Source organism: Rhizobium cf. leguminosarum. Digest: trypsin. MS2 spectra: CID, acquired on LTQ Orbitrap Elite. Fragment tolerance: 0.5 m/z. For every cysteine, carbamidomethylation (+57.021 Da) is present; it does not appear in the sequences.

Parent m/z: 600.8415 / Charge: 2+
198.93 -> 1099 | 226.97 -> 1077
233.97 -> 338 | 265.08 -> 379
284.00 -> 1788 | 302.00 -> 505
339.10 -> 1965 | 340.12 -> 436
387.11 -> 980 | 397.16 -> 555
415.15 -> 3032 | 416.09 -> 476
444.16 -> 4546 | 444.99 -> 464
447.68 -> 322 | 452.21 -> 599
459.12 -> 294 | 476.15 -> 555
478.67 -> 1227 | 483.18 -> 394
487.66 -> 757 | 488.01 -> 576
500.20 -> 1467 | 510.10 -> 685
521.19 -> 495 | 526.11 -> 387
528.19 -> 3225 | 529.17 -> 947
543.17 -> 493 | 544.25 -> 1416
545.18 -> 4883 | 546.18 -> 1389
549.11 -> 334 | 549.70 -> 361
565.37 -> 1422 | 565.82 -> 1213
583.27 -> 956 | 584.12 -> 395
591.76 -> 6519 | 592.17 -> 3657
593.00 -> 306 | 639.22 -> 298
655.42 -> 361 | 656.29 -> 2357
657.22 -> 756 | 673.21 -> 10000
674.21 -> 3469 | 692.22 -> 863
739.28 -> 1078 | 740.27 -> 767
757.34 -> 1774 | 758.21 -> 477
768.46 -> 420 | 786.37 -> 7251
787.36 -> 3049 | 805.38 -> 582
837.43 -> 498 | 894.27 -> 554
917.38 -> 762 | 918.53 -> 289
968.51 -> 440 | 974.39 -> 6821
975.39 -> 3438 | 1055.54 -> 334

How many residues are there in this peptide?
11 residues.

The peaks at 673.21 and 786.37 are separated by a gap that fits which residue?
Here the gap is 113.16, a match for leucine or isoleucine (L/I) with its residue mass of 113.08.

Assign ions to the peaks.
y4	444.16
y5	545.18
y6	673.21
y7	786.37
y8	917.38
y8++	459.12
y9	974.39
y9++	487.66
y10++	544.25
b2	226.97
b3	284.00
b4	415.15
b5	528.19
b6	656.29
b7	757.34
y9-H2O++	478.67
b4-H2O	397.16
b6-NH3	639.22
b7-H2O	739.28
b8-NH3	837.43
a2	198.93
a4	387.11
a5	500.20
p-H2O++	591.76
b4 iso1	416.09
y4 iso1	444.99
b5 iso1	529.17
y5 iso1	546.18
b6 iso1	657.22
y6 iso1	674.21
b7 iso1	758.21
y7 iso1	787.36
y8 iso1	918.53
y9 iso1	975.39

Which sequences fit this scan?
LLGMIQTPATR (99%)